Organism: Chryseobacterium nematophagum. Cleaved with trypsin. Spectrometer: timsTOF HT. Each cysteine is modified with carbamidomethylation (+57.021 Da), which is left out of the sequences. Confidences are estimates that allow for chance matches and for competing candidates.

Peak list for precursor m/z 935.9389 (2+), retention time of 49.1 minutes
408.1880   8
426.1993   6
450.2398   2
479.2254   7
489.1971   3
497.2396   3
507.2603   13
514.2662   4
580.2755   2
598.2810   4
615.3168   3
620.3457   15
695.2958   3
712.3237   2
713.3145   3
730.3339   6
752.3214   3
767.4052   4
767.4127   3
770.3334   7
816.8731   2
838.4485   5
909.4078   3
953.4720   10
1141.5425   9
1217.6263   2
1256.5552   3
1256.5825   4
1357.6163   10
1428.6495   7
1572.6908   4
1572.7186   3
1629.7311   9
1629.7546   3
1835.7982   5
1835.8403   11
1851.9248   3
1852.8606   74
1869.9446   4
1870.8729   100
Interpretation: QIGGSATDGMDAFLGTMAK [99%]
Calculated monoisotopic mass: 1869.8601 Da
Error: +1.7 ppm
Organism: Chryseobacterium nematophagum
Observed mass: 1869.863 Da
Residues the ladder does not order: Q1-I2, G4-S5, G9-M10, T16-K19
Fragment annotation: 1870.87 is prec; 620.35 is y6; 507.26 is y5; 1357.62 is y13; 953.47 is y9; 1141.54 is y11; 1629.73 is y17; 770.33 is b9-NH3; 1428.65 is y14; 426.20 is b5-NH3; 730.33 is b8; 838.45 is y8; 598.28 is b7-NH3; 1572.69 is y16; 514.27 is b6; 615.32 is b7; 1256.56 is y12; 767.41 is y7; 713.31 is b8-NH3; 497.24 is b6-NH3; 712.32 is b8-H2O; 450.24 is y4